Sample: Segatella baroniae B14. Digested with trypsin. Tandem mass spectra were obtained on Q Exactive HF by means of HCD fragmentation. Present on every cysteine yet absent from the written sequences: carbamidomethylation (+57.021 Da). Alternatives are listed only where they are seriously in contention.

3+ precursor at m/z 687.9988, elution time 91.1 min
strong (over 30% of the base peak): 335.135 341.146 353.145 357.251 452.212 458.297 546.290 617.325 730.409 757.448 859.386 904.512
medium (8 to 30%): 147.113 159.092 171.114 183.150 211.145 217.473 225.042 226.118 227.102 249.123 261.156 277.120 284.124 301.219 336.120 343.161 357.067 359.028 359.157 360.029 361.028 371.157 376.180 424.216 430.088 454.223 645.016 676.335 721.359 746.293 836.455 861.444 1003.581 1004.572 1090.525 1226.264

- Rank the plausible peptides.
  1) FEEPQDIINDMLAGLDNK, probability 99%

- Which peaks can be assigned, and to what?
  y1 (147.113) | y2 (261.156) | y3 (376.180) | y5 (546.290) | y6 (617.325) | y7 (730.409) | y8 (861.444) | y10 (1090.525) | b2 (277.120) | b6 (746.293) | b7 (859.386) | y3-NH3 (359.157) | a2 (249.123) | int. PQD (341.146) | int. IND (343.161)

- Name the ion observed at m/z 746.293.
  The peak at m/z 746.293 is the ion b6, which here means the first 6 residues (FEEPQD), charge 1+.

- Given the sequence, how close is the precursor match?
  The deviation from the calculated m/z of 687.9981 is +1.0 ppm.

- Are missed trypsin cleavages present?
  None.